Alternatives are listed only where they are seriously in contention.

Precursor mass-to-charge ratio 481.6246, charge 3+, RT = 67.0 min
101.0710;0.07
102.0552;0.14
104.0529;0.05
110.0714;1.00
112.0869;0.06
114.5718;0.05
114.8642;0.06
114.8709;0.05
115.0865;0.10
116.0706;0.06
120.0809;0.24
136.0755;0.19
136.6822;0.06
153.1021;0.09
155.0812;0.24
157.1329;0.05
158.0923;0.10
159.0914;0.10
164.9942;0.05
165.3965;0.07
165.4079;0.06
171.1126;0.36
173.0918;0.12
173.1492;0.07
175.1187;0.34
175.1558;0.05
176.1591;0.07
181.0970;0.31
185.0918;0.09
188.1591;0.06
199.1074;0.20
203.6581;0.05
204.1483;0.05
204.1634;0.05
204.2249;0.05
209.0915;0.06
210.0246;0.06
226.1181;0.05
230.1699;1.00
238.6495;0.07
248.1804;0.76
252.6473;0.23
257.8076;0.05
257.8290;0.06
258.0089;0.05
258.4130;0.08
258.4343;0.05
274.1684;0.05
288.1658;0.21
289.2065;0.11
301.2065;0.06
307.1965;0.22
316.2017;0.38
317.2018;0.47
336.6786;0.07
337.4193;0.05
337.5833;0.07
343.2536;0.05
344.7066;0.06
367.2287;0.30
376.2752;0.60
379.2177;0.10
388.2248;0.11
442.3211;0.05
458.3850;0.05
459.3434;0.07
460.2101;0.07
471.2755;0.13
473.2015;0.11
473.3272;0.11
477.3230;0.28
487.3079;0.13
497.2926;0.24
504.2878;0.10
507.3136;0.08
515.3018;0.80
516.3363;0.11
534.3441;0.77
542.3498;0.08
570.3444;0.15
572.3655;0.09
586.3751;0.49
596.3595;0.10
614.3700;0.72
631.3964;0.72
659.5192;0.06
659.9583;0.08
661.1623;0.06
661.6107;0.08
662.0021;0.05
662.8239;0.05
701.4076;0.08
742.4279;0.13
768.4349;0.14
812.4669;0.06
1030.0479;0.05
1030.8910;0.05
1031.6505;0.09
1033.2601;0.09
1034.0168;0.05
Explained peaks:
376.2752  y1
477.3230  y2
534.3441  y3
631.3964  y4
316.2017  y4 2+
317.2018  b1
515.3018  b3
614.3700  b4
812.4669  b6
516.3363  y3-H2O
307.1965  y4-H2O 2+
497.2926  b3-H2O
596.3595  b4-H2O
289.2065  a1
487.3079  a3
586.3751  a4
230.1699  whole tag
Best match: [TMT6plex]-SPTVPTPGTK[TMT6plex] - 99%
Modifications: a TMT 6/10/11-plex tag on the N-terminus and a TMT 6/10/11-plex tag on K10
Formula: C59[13C]8H113N13[15N]2O19
Bonds covered: 7 of 9
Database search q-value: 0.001
Species: Mus musculus
Measured neutral mass: 1441.852 Da

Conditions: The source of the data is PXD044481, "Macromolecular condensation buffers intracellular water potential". Derived from Mus musculus. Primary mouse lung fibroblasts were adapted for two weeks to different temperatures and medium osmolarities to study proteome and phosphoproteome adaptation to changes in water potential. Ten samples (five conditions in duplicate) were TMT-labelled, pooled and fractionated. Conditions of this sample: material: primary lung fibroblasts; tmt channels: control, hypoosmotic, hyperosmotic, low temperature, high temperature (duplicates) mixed in one run. The protease here was trypsin. The spectra come from Q Exactive, and fragmentation was by HCD.